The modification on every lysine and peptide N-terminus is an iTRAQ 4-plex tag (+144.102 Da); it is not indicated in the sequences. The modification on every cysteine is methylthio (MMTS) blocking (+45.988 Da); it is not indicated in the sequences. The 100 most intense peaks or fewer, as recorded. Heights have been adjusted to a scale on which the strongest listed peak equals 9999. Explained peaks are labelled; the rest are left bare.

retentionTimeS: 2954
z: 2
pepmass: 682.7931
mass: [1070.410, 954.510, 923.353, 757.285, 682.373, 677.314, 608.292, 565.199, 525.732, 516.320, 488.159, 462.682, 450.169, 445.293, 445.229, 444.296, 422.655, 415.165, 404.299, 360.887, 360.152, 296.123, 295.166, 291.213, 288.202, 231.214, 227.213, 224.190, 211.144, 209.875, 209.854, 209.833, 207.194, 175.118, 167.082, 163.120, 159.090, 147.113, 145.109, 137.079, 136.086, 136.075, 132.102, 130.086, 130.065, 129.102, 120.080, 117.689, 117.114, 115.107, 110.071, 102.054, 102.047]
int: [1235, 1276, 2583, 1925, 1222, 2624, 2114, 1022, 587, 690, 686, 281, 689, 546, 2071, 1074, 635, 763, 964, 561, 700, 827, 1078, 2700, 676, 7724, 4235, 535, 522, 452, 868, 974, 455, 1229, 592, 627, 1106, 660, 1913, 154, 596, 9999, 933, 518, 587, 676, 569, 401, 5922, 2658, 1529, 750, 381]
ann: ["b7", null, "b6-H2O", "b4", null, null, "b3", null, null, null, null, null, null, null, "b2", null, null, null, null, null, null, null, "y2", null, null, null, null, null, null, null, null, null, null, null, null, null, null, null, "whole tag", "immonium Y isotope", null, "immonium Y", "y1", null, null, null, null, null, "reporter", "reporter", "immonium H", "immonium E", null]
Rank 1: YHYCPSEYL (98%)
Error: +1.3 ppm
Share of listed intensity explained: 45%
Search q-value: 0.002
Residues whose order the peaks leave open: Y1-H2, P5-E7

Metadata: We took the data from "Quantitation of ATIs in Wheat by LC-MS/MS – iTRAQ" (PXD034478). The study's record names Triticum aestivum and Triticum turgidum subsp. durum. Conditions of this sample: material: wholemeal flour (grain); extract: total extractable protein (50% 1-propanol, Tris-HCl, DTT), tryptic peptides; itraq mix: control cultivar (114, 116) and ATI-silenced line (115, 117). The enzyme used for digestion was trypsin. Spectra were acquired on Q Exactive HF.